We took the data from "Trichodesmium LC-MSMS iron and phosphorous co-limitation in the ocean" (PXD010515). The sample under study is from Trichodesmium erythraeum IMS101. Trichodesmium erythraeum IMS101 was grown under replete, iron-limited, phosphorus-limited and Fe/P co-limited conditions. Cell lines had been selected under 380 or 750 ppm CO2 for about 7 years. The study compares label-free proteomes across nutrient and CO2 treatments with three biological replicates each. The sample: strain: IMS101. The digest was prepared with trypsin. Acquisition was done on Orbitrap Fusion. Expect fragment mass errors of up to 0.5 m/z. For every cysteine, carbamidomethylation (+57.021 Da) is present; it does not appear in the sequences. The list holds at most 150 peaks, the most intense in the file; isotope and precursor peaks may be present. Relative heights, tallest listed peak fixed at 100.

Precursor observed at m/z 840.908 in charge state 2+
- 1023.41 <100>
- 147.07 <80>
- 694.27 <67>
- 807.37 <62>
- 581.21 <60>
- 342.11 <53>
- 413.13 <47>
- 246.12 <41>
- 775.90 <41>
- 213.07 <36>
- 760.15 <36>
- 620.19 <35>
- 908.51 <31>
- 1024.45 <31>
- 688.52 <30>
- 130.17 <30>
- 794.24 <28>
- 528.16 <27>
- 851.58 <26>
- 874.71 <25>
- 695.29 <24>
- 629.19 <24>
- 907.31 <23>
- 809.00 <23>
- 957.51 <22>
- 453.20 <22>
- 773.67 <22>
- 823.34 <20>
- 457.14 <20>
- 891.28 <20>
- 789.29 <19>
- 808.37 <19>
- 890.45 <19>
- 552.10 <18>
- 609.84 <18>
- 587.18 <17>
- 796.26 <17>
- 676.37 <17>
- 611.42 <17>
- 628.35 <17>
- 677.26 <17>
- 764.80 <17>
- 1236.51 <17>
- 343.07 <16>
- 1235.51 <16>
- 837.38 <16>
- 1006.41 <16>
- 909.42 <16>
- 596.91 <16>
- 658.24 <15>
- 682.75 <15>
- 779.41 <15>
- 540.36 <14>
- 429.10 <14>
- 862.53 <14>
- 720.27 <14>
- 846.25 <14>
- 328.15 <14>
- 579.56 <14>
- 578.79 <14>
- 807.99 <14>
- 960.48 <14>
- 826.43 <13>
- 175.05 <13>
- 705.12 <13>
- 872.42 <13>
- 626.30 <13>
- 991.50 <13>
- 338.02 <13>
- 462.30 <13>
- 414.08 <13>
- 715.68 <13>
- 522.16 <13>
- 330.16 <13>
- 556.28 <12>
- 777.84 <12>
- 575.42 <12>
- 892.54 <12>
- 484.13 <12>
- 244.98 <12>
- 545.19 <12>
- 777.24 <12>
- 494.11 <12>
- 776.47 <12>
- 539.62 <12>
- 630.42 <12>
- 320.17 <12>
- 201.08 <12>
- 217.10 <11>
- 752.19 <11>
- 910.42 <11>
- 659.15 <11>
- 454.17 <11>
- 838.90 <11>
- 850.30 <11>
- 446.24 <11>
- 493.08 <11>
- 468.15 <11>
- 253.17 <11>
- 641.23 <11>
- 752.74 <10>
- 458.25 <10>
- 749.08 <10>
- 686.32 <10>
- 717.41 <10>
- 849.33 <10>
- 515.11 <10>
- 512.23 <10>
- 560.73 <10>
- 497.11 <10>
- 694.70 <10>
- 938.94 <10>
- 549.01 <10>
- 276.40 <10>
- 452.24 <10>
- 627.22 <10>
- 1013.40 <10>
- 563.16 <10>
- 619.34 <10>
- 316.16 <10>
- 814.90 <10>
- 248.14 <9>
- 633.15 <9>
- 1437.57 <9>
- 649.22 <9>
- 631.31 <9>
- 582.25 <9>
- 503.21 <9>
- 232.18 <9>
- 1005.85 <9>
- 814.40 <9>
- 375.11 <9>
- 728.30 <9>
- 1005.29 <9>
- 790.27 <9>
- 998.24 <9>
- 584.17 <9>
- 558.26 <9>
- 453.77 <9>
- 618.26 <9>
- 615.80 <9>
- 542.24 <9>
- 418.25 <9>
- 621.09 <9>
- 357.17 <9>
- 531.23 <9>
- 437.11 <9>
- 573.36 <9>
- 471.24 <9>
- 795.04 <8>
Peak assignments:
b9 1023.41
y1 147.07
b6 694.27
b7 807.37
b5 581.21
y2 246.12
b8 908.51
b9 iso1 1024.45
b4 453.20
b8-H2O 890.45
b6-H2O 676.37
b11 1235.51
b9-NH3 1006.41
b8 iso1 909.42
y6 658.24
b3-H2O 320.17
b2 201.08
y4 446.24
y6-NH3 641.23
b5-H2O 563.16
b5 iso1 582.25
Hits:
  LSHDQLLTDPDEAVQ | 99%
Modifications: none; Calculated monoisotopic mass: 1679.8002 Da; Intensity explained: 26%; Bond coverage: 10 of 14; Protein: Fructose-1,6-bisphosphate aldolase (Tery_4099, Q10XB7); Protein positions: 166-180; Species: Trichodesmium erythraeum; Termini: one end was not made by the enzyme; Residues the ladder does not order: L1-S2, H3-D4, P10-D11, E12-A13